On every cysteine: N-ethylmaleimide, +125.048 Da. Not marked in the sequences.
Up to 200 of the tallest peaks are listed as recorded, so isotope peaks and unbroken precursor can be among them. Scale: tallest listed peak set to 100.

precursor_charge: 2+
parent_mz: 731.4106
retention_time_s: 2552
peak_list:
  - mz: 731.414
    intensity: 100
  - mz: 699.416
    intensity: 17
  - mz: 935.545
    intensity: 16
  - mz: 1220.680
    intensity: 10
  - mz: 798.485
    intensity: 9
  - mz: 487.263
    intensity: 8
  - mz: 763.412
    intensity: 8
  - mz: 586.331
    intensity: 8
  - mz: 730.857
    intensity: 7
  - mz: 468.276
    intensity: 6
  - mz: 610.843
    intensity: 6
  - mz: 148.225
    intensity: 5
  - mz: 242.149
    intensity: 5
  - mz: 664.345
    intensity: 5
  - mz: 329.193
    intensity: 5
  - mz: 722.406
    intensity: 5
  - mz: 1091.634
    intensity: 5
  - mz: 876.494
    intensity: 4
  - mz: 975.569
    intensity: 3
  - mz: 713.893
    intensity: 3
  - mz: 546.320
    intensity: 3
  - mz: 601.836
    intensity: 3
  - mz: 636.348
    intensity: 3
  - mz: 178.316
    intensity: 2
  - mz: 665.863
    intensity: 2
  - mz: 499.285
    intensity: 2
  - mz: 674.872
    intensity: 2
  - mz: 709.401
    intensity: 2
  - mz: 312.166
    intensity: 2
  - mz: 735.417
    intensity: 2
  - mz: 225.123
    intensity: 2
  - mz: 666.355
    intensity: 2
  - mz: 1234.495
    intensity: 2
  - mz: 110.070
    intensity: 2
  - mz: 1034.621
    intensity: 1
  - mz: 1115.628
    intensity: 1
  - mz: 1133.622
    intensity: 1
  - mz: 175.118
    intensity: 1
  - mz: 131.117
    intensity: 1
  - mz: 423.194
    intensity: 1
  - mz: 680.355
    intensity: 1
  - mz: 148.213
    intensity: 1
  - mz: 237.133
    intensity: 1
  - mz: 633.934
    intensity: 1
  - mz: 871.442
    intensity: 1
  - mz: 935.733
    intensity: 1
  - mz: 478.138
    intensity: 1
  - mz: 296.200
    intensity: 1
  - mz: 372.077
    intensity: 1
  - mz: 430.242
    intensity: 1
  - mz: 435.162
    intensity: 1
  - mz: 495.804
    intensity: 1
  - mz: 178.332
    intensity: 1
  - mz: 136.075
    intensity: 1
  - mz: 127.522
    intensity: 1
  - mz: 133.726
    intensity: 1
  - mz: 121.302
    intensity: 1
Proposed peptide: LQEGVHVIVGTPGR (confidence 95%)
Chemical formula: C64H108N20O19
Error: -2.3 ppm
Share of listed intensity explained: 86%
Cleavages seen: 12 of 13
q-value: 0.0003
Stretches of unproven order: P12-G13
Assigned peaks:
parent^2	731.414
y_7	699.416
y_9	935.545
y_12	1220.680
y_8	798.485
y_5	487.263
b_7	763.412
y_6	586.331
y_9^2	468.276
y_12^2	610.843
b_2	242.149
b_6	664.345
y_3	329.193
parent-H2O^2	722.406
y_11	1091.634
b_8	876.494
b_9	975.569
y_11^2	546.320
y_12-H2O^2	601.836
a_6	636.348
y_13-H2O^2	665.863
y_13^2	674.872
y_3-NH3	312.166
a_7	735.417
b_2-NH3	225.123
y_13-NH3^2	666.355
imm H	110.070
y_10	1034.621
b_11-H2O	1115.628
b_11	1133.622
y_1	175.118
internal VH	237.133
y_4	430.242

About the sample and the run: Organisms in this study: Yarrowia lipolytica and Rhodotorula toruloides. Sample conditions: strain: IFO0880; material: cells; method: label-free data-dependent acquisition, Orbitrap Fusion Lumos. Digestion protease: trypsin. Fragmentation: HCD.